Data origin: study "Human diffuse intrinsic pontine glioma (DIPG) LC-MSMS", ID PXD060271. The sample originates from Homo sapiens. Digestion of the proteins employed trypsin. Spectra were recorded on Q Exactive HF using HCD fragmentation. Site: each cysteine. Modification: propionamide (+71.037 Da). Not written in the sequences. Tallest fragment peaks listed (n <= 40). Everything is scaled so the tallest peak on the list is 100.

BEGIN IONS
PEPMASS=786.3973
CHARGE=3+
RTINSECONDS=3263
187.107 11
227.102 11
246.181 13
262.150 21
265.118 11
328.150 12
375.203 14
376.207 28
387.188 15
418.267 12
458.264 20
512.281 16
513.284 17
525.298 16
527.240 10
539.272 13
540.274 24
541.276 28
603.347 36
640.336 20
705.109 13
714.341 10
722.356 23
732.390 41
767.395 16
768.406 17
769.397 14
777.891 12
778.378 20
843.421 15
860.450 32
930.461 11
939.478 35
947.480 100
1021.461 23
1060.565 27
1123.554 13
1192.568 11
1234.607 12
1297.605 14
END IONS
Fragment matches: 246.181 is y_2 +VK; 418.267 is y_4 +TA; 603.347 is y_6 +GQ; 732.390 is y_7 +E; 860.450 is y_8 +Q; 947.480 is y_9 +S; 1060.565 is y_10 +L; 1234.607 is y_11 +C; 458.264 is b_4; 939.478 is b_9; 1123.554 is b_11 +PS; 1297.605 is b_12 +C; 843.421 is y_8-NH3; 930.461 is y_9-NH3; 778.378 is y_15-NH3++; 767.395 is b_7-H2O; 227.102 is int EP; 328.150 is int TEP
Putative peptide: VKTEPETPGPSCLSQEGQTAVK 90%
Modified residues: only the fixed ones
Matched intensity: 54%
Cleavages seen: 10 of 21
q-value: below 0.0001
Measured neutral mass: 2356.170 Da
Residues whose order the peaks leave open: V1-E4, P5-G9, P10-S11, G17-Q18, T19-A20, V21-K22